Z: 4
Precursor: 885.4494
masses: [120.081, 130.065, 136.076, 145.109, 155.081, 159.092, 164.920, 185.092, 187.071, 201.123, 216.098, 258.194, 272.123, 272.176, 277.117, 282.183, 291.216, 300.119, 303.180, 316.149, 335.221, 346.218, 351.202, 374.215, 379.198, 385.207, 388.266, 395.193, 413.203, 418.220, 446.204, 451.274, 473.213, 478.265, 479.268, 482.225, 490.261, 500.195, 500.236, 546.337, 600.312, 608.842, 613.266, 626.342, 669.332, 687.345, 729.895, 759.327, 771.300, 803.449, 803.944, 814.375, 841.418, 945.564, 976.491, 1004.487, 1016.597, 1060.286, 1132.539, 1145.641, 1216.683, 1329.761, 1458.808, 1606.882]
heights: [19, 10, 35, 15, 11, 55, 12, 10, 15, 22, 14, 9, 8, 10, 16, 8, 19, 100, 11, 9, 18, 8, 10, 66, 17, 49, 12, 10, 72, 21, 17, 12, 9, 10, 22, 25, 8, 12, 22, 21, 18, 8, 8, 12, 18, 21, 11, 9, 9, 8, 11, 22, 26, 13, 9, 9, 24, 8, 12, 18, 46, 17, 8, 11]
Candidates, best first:
1. [iTRAQ4plex]-SAAPESPGYQWLSDGSGVFEIAEASGVRPGTK[iTRAQ4plex] 99%
PTMs: an iTRAQ 4-plex tag on the N-terminus and an iTRAQ 4-plex tag on K32
Error: +1.8 ppm
Bond coverage: 16 of 31
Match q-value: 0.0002
Species: Mus musculus
Observed mass: 3537.768 Da
Fragment matches:
y1 291.216
y4 546.337
y8 945.564
y9 1016.597
y10 1145.641
y11 1216.683
y11^2+ 608.842
y12 1329.761
y13 1458.808
y14^2+ 803.449
b2 303.180
b3 374.215
b5 600.312
b6 687.345
b8 841.418
b9 1004.487
b10 1132.539
b6-H2O 669.332
a3 346.218
a9 976.491
internal PG 155.081
internal SP 185.092
internal LS 201.123
internal ASG 216.098
internal AEA 272.123
internal FE 277.117
internal LSD 316.149
internal IAEA 385.207
internal PGYQ 446.204
imm(F) 120.081
imm(Y) 136.076
imm(W) 159.092
tag ion 145.109
y14^2+ iso1 803.944

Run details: The specimen is from Mus musculus. The peptides come from proteins digested with trypsin. Spectra from Q Exactive.